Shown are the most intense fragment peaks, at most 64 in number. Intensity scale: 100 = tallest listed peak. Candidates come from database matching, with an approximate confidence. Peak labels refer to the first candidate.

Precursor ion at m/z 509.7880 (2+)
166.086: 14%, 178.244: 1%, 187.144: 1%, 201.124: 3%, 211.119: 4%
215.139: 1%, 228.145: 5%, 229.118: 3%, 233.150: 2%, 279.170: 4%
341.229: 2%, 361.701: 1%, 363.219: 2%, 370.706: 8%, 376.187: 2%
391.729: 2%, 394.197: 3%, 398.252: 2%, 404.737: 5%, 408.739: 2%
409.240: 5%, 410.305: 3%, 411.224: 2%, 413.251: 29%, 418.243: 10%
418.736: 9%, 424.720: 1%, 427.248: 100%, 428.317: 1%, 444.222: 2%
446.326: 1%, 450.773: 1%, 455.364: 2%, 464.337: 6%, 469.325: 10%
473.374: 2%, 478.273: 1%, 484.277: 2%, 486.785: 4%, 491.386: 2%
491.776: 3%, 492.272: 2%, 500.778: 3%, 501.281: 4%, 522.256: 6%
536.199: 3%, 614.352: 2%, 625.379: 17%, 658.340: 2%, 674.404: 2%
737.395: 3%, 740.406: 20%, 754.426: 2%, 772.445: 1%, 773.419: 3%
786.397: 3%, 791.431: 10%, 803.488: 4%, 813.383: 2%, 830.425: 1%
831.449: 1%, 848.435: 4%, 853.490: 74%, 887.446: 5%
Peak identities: {"y1": 166.09, "y2": 279.17, "y3": 394.20, "y4": 522.26, "y7": 791.43, "b2": 228.15, "b3": 341.23, "b4": 398.25, "b6": 625.38, "b7": 740.41, "b7++": 370.71, "b8": 853.49, "b8++": 427.25, "y3-H2O": 376.19, "y7-H2O": 773.42, "b2-NH3": 211.12, "b7-H2O++": 361.70, "b8-H2O++": 418.24, "b8-NH3++": 418.74, "precursor-H2O++": 500.78, "int DL-CO": 201.12, "int DL": 229.12}
Assignment: ARLGVQDLF
Assignment confidence: 0.99
Other possibilities: none found
Formula: C46H75N13O13 | Error: +0.7 ppm | Cleavages seen: 7 of 8 | Protein's organism: Homo sapiens | Measured neutral mass: 1017.561 Da | Order not fixed by the main ion series: A1-R2

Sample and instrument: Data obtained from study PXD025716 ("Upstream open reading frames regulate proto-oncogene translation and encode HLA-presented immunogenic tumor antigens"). The sample is from Homo sapiens. Sample details: material: CD34-enriched hematopoietic progenitor cells from mobilized blood; clinical group: benign (no hematological malignancy); extract: HLA class I peptides (W6/32 immunoaffinity); method: nano-LC-MS/MS, Orbitrap Fusion Lumos, CID, positive. These peptides were analyzed without prior protease digestion. Fragmentation method: CID.